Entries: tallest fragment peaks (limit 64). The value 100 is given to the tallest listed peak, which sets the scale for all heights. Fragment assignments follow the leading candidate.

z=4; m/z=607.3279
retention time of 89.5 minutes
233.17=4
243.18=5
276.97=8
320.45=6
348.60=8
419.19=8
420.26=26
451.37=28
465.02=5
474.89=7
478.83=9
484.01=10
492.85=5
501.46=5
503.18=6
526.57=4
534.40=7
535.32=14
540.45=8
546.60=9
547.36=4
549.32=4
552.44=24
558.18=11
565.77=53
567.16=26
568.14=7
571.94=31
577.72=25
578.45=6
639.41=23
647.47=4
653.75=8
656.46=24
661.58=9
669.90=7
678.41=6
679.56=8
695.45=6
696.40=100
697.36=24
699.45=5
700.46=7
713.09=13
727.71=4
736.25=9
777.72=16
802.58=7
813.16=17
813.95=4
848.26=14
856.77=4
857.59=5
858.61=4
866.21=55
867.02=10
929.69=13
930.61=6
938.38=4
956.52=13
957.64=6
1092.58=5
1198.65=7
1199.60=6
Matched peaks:
y2²⁺ 276.97
b1 420.26
y1 451.37
b5²⁺ 478.83
y2-H2O 534.40
y2-NH3 or b6²⁺ 535.32
y2 552.44
y7²⁺ 558.18
y3 639.41
b8-H2O²⁺ 647.47
b8²⁺ 656.46
b3-H2O 678.41
y9²⁺ 679.56
b3 696.40
b3 M+1 697.36
b9²⁺ 713.09
y10²⁺ 736.25
b10²⁺ 777.72
y4 802.58
b11²⁺ 813.16
y12²⁺ 866.21
b5 956.52
b5 M+1 957.64
b7 1198.65
b7 M+1 1199.60
Suggested sequence: [iTRAQ8plex]-DFEPYLEILEAYSTK[iTRAQ8plex]
Est. probability: 99%
Could also be: none
Modifications: an iTRAQ 8-plex tag on the N-terminus and an iTRAQ 8-plex tag on K15 | Monoisotopic mass: 2425.2878 Da | Precursor mass error: -2.2 ppm | Matched intensity: 56% | Cleavages seen: 12 of 14 | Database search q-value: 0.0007 | Protein match: Sphingosine-1-phosphate lyase 1 (Sgpl1, Q8CHN6) | Observed mass: 2425.282 Da | Stretches of unproven order: F2-E3, P4-Y5

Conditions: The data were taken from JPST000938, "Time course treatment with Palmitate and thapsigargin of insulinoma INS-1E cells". This one is from Rattus rattus. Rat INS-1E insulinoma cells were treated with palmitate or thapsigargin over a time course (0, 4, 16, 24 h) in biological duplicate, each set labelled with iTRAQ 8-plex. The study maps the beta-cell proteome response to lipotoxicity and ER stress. Experimental condition: material: INS-1E insulinoma cells; strain: INS-1E. Enzyme: trypsin. Measured on LTQ Orbitrap Velos (CID). Fragment tolerance: 0.5 m/z.